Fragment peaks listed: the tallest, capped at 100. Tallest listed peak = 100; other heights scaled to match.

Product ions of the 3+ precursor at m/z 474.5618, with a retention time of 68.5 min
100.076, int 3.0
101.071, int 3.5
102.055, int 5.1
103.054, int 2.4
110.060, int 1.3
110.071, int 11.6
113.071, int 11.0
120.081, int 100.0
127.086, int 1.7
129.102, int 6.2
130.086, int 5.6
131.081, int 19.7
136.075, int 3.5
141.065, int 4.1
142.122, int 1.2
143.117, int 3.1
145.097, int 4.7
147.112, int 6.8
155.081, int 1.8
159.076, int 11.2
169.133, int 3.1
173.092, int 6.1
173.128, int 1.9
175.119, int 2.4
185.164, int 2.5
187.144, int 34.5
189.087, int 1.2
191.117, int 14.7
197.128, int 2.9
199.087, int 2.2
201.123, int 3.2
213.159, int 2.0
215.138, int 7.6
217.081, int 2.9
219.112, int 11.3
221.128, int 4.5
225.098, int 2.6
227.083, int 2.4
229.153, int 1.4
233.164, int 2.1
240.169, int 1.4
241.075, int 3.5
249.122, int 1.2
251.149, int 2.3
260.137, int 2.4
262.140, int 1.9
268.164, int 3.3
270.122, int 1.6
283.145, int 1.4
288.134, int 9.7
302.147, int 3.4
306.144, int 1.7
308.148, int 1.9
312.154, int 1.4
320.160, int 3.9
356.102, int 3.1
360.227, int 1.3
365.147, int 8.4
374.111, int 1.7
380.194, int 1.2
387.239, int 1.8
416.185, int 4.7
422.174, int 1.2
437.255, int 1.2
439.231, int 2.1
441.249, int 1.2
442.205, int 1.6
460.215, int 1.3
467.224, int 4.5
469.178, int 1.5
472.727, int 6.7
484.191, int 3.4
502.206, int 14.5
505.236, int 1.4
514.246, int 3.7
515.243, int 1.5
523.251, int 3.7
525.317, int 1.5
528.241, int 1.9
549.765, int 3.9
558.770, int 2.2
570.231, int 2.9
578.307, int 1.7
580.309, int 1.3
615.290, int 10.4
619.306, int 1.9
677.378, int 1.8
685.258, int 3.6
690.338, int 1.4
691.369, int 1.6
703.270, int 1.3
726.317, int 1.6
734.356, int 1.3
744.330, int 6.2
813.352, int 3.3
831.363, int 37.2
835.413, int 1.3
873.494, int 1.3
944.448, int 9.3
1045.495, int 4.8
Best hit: GTFATLSELHCDK
Chance of being right: 0.99
Other candidates: none
PTMs: none
Theoretical neutral mass: 1420.6657 Da
Backbone bonds with an ion: 11 of 12
Measured neutral mass: 1420.664 Da
What each peak is:
| m/z | ion |
|---|---|
| 102.055 | imm E |
| 110.071 | imm H |
| 120.081 | imm F |
| 129.102 | y1-H2O |
| 130.086 | y1-NH3 |
| 131.081 | a2 |
| 141.065 | b2-H2O |
| 145.097 | int AT-CO |
| 147.112 | y1 |
| 155.081 | int AT-H2O |
| 159.076 | b2 |
| 173.092 | int AT |
| 173.128 | int LS-CO |
| 187.144 | int TL-CO |
| 189.087 | int SE-CO |
| 191.117 | int FA-CO |
| 197.128 | int TL-H2O |
| 201.123 | int LS |
| 215.138 | int TL |
| 217.081 | int SE |
| 219.112 | int FA |
| 221.128 | int TF-CO |
| 241.075 | int HC |
| 249.122 | int TF |
| 251.149 | int LH |
| 262.140 | y2 |
| 288.134 | b3-H2O |
| 302.147 | int TFA-H2O |
| 306.144 | b3 |
| 308.148 | y5²⁺ |
| 320.160 | int TFA |
| 356.102 | int HCD |
| 365.147 | y3 |
| 380.194 | int ELH |
| 416.185 | y7²⁺ |
| 460.215 | b5-H2O |
| 467.224 | int SELH |
| 472.727 | y8²⁺ |
| 484.191 | y4-H2O |
| 502.206 | y4 |
| 514.246 | y9-H2O²⁺ |
| 523.251 | y9²⁺ |
| 549.765 | y10-H2O²⁺ |
| 558.770 | y10²⁺ |
| 615.290 | y5 |
| 726.317 | y6-H2O |
| 744.330 | y6 |
| 813.352 | y7-H2O |
| 831.363 | y7 |
| 944.448 | y8 |
| 1045.495 | y9 |

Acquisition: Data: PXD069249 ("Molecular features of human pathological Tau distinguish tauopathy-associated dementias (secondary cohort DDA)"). The material is from Homo sapiens. The sample: material: brain tissue, Brodmann area 39; extract: sarkosyl-insoluble fraction; clinical group: progressive supranuclear palsy. For digestion, trypsin was used. The fragmentation method was HCD, and the measurements were made on Q Exactive HF.